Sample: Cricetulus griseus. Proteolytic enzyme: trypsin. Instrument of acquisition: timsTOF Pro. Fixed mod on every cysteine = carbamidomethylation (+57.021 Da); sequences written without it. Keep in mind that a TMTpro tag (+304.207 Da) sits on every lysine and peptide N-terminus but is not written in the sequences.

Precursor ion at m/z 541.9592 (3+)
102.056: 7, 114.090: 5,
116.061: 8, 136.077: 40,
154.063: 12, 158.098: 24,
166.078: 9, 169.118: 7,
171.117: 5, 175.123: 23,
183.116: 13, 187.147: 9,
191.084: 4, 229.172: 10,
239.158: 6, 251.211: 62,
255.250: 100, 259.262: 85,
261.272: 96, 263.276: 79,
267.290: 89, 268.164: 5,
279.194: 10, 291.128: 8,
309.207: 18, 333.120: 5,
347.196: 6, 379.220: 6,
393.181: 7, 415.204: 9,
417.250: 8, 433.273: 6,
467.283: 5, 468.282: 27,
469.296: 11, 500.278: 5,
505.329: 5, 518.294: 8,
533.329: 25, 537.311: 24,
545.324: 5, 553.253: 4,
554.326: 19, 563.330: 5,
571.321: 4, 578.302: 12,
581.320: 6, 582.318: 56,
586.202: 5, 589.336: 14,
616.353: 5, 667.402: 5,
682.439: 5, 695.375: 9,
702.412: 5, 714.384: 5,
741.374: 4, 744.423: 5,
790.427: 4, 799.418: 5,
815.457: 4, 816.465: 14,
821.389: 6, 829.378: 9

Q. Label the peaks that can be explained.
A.
ion	m/z
imm Y	136.08
b1+	468.28
y1+	175.12
a2+	554.33
y5+	589.34
y7+	816.47
y3+	417.25
y4+	518.29
imm E	102.06
y5-H2O+	571.32

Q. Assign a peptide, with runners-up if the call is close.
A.
#1 YNPENLATLER, 0.99

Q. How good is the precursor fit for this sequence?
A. Computed m/z 541.9602, giving -1.9 ppm error.

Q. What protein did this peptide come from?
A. Eukaryotic translation initiation factor 3 subunit K (Eif3k, A0A8C2MH34), residues 21 to 31 (other genes whose proteins hold it: 3).

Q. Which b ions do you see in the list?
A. b1.